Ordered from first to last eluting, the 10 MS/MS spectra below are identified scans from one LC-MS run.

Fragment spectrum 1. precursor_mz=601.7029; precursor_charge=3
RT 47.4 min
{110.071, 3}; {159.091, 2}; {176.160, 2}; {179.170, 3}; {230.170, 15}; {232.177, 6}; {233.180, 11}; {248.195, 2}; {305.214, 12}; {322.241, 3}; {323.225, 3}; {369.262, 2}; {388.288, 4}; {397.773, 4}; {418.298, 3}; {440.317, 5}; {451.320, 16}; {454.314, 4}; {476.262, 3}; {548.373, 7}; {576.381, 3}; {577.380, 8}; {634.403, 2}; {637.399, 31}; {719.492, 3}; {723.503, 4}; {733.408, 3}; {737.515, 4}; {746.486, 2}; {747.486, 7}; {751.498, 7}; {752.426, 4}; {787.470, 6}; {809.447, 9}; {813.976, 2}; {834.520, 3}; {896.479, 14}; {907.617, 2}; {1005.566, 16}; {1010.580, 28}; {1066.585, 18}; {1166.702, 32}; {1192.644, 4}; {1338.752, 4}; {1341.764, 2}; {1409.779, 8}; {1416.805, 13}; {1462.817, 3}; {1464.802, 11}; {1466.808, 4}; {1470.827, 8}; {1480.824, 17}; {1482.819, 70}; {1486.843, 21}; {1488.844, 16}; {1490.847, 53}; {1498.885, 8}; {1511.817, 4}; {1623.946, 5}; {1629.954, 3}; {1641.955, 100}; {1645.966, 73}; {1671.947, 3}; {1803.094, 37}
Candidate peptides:
#1 (tmtpro)-K(tmtpro)GISGDWK(tmtpro) [0.99]
Calculated mass: 1802.0872 Da
Matched intensity: 24%
Bond coverage: 7 of 7
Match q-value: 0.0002
Annotated peaks:
  451.320 y1
  637.399 y2
  752.426 y3
  809.447 y4
  896.479 y5
  1066.585 y7
  737.515 b1
  369.262 b1(2+)
  397.773 b2(2+)
  907.617 b3
  454.314 b3(2+)
  1166.702 b6
  1803.094 parent
  159.091 W immonium
  305.214 intact tag

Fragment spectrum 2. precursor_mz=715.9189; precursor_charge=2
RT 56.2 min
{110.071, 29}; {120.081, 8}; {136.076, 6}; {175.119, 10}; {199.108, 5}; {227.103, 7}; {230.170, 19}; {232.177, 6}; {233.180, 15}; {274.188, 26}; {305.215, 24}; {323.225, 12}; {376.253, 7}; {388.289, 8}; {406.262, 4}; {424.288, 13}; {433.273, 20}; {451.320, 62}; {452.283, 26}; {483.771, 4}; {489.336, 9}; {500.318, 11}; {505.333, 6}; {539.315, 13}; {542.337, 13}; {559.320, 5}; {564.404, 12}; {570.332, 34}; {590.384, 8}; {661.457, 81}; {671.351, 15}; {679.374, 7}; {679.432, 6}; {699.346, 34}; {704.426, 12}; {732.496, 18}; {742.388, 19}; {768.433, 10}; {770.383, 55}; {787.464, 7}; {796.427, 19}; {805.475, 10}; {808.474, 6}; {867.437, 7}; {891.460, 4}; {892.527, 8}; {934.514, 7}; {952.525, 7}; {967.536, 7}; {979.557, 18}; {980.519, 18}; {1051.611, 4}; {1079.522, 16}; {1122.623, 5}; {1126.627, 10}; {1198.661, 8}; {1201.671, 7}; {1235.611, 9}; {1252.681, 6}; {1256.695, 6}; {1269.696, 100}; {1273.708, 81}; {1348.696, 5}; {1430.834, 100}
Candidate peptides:
#1 (tmtpro)-FSC(cam)APIK(tmtpro) [0.90]
#2 (tmtpro)-FSC(cam)APLK(tmtpro) [0.05]
Mass alone cannot separate the I and L versions.
Calculated mass: 1429.8249 Da
Matched intensity: 47%
Bond coverage: 6 of 6
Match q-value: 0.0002
Annotated peaks, taking the likeliest candidate:
  451.320 y1
  564.404 y2
  661.457 y3
  732.496 y4
  892.527 y5
  979.557 y6
  452.283 b1
  539.315 b2
  699.346 b3
  770.383 b4
  867.437 b5
  980.519 b6
  424.288 a1
  671.351 a3
  742.388 a4
  952.525 a6
  1430.834 parent
  120.081 F immonium
  305.215 intact tag
Further peaks fit a co-eluting peptide: (tmtpro)-ALTNTETATEEDIK(tmtpro)/3 at m/z 715.39, with b2 489.336, b3 590.384, y3 679.432, b4 704.426, b5 805.475, y4 808.474, b6 934.514

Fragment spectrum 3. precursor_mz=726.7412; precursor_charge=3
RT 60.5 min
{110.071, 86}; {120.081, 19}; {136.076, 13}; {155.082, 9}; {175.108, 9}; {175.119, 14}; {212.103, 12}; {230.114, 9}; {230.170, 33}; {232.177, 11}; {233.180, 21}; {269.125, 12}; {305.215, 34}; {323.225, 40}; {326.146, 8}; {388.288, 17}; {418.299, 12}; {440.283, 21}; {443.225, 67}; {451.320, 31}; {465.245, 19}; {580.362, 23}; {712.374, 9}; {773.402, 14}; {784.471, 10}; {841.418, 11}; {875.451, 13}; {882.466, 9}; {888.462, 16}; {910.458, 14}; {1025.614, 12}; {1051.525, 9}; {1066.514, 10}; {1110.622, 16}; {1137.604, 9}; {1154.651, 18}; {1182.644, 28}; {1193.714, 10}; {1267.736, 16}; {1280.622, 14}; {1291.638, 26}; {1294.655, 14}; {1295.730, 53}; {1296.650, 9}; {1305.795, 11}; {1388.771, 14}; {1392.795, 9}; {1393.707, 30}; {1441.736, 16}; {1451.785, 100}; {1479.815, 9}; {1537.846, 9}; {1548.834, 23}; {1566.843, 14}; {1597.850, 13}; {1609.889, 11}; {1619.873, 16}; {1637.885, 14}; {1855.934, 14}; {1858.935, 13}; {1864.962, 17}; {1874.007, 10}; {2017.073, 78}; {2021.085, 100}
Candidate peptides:
#1 (tmtpro)-C(cam)LFYYK(tmtpro)DEK(tmtpro) [0.90]
Calculated mass: 2177.2012 Da
Matched intensity: 12%
Bond coverage: 5 of 8
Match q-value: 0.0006
Protein: Pleckstrin homology domain containing A6 (Plekha6, A0A8I6AI30)
Annotated peaks:
  451.320 y1
  580.362 y2
  465.245 b1
  888.462 b4
  1051.525 b5
  120.081 F immonium
  136.076 Y immonium
  305.215 intact tag

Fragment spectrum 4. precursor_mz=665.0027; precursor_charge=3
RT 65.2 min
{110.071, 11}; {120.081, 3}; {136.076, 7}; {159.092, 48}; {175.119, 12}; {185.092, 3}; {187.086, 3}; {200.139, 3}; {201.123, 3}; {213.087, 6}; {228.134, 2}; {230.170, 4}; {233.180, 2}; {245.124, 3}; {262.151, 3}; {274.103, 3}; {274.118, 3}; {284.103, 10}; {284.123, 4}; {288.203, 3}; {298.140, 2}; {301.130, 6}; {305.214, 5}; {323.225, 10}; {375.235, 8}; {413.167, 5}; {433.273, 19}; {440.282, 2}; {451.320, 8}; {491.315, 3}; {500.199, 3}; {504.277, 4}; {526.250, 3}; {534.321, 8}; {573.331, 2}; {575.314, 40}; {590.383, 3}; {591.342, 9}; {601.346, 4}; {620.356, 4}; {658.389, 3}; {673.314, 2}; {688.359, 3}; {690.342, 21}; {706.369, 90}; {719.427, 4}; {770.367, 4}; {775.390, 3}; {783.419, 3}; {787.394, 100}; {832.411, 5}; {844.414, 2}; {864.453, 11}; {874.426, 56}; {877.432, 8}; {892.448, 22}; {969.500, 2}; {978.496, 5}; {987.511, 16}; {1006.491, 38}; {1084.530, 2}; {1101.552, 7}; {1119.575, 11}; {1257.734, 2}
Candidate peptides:
#1 (tmtpro)-QTGDWNLSPDAELSR [0.99]
Calculated mass: 1991.9873 Da
Matched intensity: 84%
Bond coverage: 14 of 14
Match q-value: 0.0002
Protein: D-aspartate oxidase (Ddo, D3ZDM7)
Annotated peaks:
  175.119 y1
  262.151 y2
  375.235 y3
  504.277 y4
  575.314 y5
  690.342 y6
  787.394 y7
  874.426 y8
  987.511 y9
  1101.552 y10
  433.273 b1
  534.321 b2
  591.342 b3
  706.369 b4
  892.448 b5
  1006.491 b6
  1119.575 b7
  245.124 y2-NH3
  673.314 y6-NH3
  770.367 y7-NH3
  969.500 y9-H2O
  1084.530 y10-NH3
  573.331 b3-H2O
  688.359 b4-H2O
  864.453 a5
  978.496 a6
  185.092 int. SP
  200.139 int. NL-CO
  201.123 int. LS
  213.087 int. PD
  228.134 int. NL
  274.103 int. TGD
  284.123 int. PDA
  301.130 int. WN
  413.167 int. PDAE
  526.250 int. PDAEL
  159.092 W immonium
  305.214 intact tag

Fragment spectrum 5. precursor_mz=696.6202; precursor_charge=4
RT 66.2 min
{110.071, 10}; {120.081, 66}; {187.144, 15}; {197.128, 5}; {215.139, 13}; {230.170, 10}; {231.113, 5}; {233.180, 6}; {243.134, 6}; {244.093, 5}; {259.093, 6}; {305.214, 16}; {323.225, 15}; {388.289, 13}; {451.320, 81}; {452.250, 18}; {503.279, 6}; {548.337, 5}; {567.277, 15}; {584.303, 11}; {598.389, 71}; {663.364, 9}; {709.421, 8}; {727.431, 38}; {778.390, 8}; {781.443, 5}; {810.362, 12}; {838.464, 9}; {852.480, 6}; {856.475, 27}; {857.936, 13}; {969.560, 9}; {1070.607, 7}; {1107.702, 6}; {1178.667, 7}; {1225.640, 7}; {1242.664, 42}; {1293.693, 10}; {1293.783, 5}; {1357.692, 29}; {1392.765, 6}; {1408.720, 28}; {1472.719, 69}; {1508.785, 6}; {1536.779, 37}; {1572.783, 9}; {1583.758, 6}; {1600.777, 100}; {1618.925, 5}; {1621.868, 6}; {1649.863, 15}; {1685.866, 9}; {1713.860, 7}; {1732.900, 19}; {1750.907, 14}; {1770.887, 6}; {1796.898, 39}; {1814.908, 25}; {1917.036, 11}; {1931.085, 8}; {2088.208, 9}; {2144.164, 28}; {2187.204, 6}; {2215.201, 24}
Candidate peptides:
#1 (tmtpro)-M(ox)DQDK(tmtpro)DDQITLEEFK(tmtpro) [0.99]
Calculated mass: 2782.4517 Da
Matched intensity: 79%
Bond coverage: 13 of 14
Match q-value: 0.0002
Protein: Hippocalcin-like protein 4 (Hpcal4, P35332)
Annotated peaks:
  451.320 y1
  598.389 y2
  727.431 y3
  856.475 y4
  969.560 y5
  1070.607 y6
  452.250 b1
  567.277 b2
  810.362 b4
  1242.664 b5
  1357.692 b6
  1472.719 b7
  1600.777 b8
  1713.860 b9
  1814.908 b10
  709.421 y3-H2O
  838.464 y4-H2O
  503.279 b2-CH4SO
  1178.667 b5-CH4SO
  1225.640 b5-NH3
  1293.693 b6-CH4SO
  1408.720 b7-CH4SO
  1536.779 b8-CH4SO
  1583.758 b8-NH3
  1649.863 b9-CH4SO
  1750.907 b10-CH4SO
  1796.898 b10-H2O
  1572.783 a8
  1685.866 a9
  187.144 int. IT-CO
  197.128 int. IT-H2O
  215.139 int. IT
  243.134 int. LE
  244.093 int. DQ
  259.093 int. EE
  548.337 int. DK(tmtpro)
  663.364 int. DK(tmtpro)D
  778.390 int. DK(tmtpro)DD
  120.081 F immonium
  305.214 intact tag

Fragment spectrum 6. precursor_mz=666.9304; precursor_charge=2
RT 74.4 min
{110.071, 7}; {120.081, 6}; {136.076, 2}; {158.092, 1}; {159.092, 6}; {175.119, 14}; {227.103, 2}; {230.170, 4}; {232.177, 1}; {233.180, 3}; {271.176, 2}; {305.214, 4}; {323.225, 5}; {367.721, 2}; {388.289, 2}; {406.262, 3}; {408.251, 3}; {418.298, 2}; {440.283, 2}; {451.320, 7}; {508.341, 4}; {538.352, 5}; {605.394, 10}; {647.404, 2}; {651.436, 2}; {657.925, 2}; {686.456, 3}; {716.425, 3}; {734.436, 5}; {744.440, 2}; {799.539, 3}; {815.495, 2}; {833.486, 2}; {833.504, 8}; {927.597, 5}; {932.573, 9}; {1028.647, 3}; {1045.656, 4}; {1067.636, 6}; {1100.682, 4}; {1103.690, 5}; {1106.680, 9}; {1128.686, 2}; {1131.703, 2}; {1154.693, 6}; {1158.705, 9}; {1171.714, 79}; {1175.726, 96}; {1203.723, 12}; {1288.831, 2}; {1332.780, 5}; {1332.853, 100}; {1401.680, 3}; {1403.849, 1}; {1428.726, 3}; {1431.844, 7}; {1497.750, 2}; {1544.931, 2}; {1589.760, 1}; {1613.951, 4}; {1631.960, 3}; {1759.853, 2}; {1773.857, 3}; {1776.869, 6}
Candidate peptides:
#1 (tmtpro)-TQLSVVLLR [0.90]
Calculated mass: 1331.8461 Da
Matched intensity: 32%
Bond coverage: 8 of 8
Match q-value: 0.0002
Protein: Intercellular adhesion molecule 1 (Icam1, Q00238)
Annotated peaks:
  175.119 y1
  686.456 y6
  799.539 y7
  927.597 y8
  406.262 b1
  647.404 b3
  734.436 b4
  833.504 b5
  932.573 b6
  1045.656 b7
  158.092 y1-NH3
  271.176 y2-NH3
  716.425 b4-H2O
  815.495 b5-H2O
  657.925 parent-H2O(2+)
  1332.853 parent
  305.214 intact tag

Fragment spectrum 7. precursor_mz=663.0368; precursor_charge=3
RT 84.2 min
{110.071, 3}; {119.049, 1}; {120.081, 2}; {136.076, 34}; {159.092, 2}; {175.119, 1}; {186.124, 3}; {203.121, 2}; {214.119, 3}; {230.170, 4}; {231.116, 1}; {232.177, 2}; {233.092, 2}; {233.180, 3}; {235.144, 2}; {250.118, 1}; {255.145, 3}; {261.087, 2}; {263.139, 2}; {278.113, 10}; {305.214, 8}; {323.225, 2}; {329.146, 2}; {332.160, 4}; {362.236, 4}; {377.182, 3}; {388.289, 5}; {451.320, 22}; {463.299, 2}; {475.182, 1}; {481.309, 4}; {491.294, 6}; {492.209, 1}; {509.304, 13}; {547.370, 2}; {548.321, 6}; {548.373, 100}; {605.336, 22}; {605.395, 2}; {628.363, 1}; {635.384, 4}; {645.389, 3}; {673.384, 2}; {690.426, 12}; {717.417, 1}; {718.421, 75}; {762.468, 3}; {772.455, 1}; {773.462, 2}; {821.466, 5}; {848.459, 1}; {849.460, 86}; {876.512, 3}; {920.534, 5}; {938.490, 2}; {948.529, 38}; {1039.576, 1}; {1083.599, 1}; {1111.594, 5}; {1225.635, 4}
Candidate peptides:
#1 (tmtpro)-WGGIMVYNVDPK(tmtpro) [0.99]
Calculated mass: 1986.0894 Da
Matched intensity: 87%
Bond coverage: 10 of 11
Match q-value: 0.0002
Protein: GPI-anchor transamidase component PIGS (Pigs, Q5XI31)
Annotated peaks:
  451.320 y1
  548.373 y2
  762.468 y4
  876.512 y5
  1039.576 y6
  491.294 b1
  548.321 b2
  605.336 b3
  718.421 b4
  849.460 b5
  948.529 b6
  1111.594 b7
  1225.635 b8
  645.389 y3-H2O
  463.299 a1
  690.426 a4
  821.466 a5
  920.534 a6
  1083.599 a7
  186.124 int. NV-CO
  203.121 int. MV-CO
  214.119 int. NV
  231.116 int. MV
  235.144 int. VY-CO
  250.118 int. YN-CO
  263.139 int. VY
  278.113 int. YN
  329.146 int. NVD
  377.182 int. VYN
  492.209 int. YNVD
  136.076 Y immonium
  159.092 W immonium
  305.214 intact tag

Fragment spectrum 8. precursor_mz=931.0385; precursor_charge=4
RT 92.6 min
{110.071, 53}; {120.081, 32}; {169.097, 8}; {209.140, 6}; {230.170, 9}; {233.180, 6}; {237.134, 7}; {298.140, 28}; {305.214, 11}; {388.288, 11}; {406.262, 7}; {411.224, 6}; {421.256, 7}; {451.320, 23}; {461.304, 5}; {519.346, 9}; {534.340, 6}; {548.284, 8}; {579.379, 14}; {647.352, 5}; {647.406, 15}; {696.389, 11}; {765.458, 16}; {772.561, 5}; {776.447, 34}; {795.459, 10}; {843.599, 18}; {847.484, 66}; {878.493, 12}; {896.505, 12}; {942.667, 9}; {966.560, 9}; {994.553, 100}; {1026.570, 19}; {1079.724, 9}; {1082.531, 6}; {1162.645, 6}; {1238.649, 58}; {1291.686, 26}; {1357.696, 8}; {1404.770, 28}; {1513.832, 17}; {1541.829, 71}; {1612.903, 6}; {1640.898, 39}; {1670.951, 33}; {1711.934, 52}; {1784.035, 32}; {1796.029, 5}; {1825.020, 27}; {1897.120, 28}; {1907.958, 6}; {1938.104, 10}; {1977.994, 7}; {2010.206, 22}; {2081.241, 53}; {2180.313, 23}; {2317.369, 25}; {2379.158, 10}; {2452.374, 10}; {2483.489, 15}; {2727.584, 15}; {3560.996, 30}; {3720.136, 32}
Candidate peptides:
#1 (tmtpro)-TLQEAFPAEIHVALIIK(tmtpro)PDNFWQK(tmtpro) [0.99]
Calculated mass: 3720.1225 Da
Matched intensity: 82%
Bond coverage: 20 of 23
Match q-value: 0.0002
Protein: Kalirin (Kalrn, P97924)
Annotated peaks:
  451.320 y1
  579.379 y2
  765.458 y3
  1026.570 y5
  1238.649 y7
  1670.951 y8
  1784.035 y9
  1897.120 y10
  2010.206 y11
  2081.241 y12
  2180.313 y13
  2317.369 y14
  2727.584 y18
  406.262 b1
  519.346 b2
  647.406 b3
  776.447 b4
  847.484 b5
  994.553 b6
  1162.645 b8
  1291.686 b9
  1404.770 b10
  1541.829 b11
  1640.898 b12
  1711.934 b13
  1825.020 b14
  1938.104 b15
  2483.489 b17
  966.560 a6
  1513.832 a11
  1612.903 a12
  169.097 int. PA
  209.140 int. HV-CO
  237.134 int. HV
  298.140 int. PAE
  411.224 int. PAEI
  421.256 int. IHVA
  548.284 int. PAEIH
  647.352 int. PAEIHV
  772.561 int. LIIK(tmtpro)
  110.071 H immonium
  120.081 F immonium
  305.214 intact tag

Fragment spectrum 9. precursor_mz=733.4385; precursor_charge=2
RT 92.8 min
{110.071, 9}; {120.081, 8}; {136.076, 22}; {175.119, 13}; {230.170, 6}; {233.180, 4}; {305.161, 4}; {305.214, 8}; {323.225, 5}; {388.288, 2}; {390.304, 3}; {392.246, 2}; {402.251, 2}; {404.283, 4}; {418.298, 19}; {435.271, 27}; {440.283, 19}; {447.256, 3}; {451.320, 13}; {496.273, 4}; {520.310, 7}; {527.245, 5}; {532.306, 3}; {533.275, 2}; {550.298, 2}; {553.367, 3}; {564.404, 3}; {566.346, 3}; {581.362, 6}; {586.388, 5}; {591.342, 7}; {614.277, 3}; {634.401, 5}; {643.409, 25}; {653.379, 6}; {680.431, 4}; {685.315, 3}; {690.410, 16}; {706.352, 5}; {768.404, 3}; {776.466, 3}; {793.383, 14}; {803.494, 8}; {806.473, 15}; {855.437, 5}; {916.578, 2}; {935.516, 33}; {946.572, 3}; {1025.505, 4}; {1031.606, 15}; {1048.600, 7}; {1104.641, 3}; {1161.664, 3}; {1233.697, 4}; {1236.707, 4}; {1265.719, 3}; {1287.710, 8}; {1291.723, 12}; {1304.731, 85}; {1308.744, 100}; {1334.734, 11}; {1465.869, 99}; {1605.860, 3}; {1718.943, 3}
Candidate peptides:
#1 (tmtpro)-GGTAVILDIFR [0.99]
Calculated mass: 1464.8625 Da
Matched intensity: 31%
Bond coverage: 8 of 10
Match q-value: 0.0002
Protein: N-terminal EF-hand calcium-binding protein 2 (Necab2, F1LQY6)
Annotated peaks:
  175.119 y1
  435.271 y3
  550.298 y4
  776.466 y6
  946.572 y8
  1104.641 y10
  520.310 b3
  591.342 b4
  690.410 b5
  803.494 b6
  916.578 b7
  1031.606 b8
  305.161 y2-NH3
  533.275 y4-NH3
  1465.869 parent
  120.081 F immonium
  305.214 intact tag

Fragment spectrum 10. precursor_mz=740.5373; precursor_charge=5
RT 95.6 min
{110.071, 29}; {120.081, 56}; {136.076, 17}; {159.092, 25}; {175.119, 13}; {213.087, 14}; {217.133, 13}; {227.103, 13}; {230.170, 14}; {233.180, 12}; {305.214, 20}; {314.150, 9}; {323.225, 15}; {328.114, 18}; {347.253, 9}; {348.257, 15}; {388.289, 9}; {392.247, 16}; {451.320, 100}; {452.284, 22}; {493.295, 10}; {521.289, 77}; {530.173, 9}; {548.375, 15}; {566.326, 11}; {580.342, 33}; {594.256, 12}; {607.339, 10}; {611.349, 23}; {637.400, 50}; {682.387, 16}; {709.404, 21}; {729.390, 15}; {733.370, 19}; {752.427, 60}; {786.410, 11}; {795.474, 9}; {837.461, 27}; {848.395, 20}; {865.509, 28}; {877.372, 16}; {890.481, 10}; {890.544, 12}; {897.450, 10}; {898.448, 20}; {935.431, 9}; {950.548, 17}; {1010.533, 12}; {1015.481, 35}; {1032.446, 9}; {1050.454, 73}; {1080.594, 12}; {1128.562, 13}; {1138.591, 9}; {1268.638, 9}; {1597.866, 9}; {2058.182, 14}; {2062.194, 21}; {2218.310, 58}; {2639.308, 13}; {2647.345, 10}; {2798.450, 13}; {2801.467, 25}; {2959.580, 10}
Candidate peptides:
#1 (tmtpro)-SEPDDSDPFSFDGPEIMGC(cam)TGC(cam)QIDWK(tmtpro) [0.90]
Calculated mass: 3697.6508 Da
Matched intensity: 47%
Bond coverage: 10 of 26
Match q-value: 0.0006
Annotated peaks:
  451.320 y1
  637.400 y2
  752.427 y3
  865.509 y4
  392.247 b1
  521.289 b2
  733.370 b4
  848.395 b5
  935.431 b6
  1050.454 b7
  1032.446 b7-H2O
  493.295 a2
  213.087 int. PD
  227.103 int. EP
  328.114 int. PDD
  530.173 int. PDDSD
  594.256 int. PFSFD
  120.081 F immonium
  159.092 W immonium
  305.214 intact tag

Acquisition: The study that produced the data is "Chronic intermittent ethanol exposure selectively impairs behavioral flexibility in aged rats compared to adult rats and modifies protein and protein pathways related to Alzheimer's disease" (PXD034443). The origin of the sample is Rattus norvegicus. Young adult (8 weeks) and aged (70 weeks) rats received ethanol or water by gavage every other day ten times, then were tested for spatial memory and behavioral flexibility. Hippocampal proteomes and phosphoproteomes were compared between ethanol- and water-treated rats within each age group using TMTpro multiplexing, with one plex per age group fractionated into many runs. Sample conditions: material: hippocampus; time: aged (70 weeks old at start); tmt mix: ethanol gavage and water gavage rats; fraction: 16. Enzyme used for proteolysis: trypsin. Spectra were acquired on Q Exactive HF.